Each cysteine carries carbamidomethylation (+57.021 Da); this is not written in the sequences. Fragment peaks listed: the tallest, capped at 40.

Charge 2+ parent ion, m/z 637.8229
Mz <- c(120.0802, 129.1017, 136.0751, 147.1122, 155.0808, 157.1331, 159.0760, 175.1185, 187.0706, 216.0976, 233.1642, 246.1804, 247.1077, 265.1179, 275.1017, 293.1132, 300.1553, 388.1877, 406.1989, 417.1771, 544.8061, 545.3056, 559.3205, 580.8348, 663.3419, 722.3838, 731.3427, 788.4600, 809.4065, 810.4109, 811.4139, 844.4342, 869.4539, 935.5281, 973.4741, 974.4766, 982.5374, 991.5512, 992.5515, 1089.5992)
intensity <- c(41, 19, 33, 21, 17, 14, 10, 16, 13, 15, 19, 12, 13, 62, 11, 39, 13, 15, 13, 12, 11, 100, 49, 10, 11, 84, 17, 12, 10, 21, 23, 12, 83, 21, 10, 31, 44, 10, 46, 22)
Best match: EYLFYAEALR - 0.99
Chemical formula: C61H87N13O17
Monoisotopic mass: 1273.6343 Da
Error: -2.4 ppm
Bonds covered: 5 of 9
Protein match: Sorting nexin-4 (SNX4, O95219)
Position in protein: 306-315
Species: Homo sapiens
Measured neutral mass: 1273.631 Da
Residues the ladder does not order: E1-Y2, A6-L9
Peak assignments: 175.1185 y1+; 559.3205 y5+; 722.3838 y6+; 869.4539 y7+; 982.5374 y8+; 293.1132 b2+; 406.1989 b3+; 275.1017 b2-H2O+; 388.1877 b3-H2O+; 265.1179 a2+; 120.0802 F immonium; 136.0751 Y immonium

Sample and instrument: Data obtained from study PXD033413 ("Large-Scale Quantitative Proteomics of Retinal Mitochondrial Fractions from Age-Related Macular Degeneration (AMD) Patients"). Material from Homo sapiens was analysed. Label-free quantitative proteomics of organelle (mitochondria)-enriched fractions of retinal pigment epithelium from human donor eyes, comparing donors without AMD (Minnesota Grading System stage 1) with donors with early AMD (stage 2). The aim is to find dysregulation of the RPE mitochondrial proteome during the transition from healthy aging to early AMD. Sample conditions: material: retinal pigment epithelium, organelle-enriched fraction; clinical group: early AMD (Minnesota Grading System stage 2). Proteins were cut into peptides with trypsin. The instrument used was Orbitrap Fusion Lumos.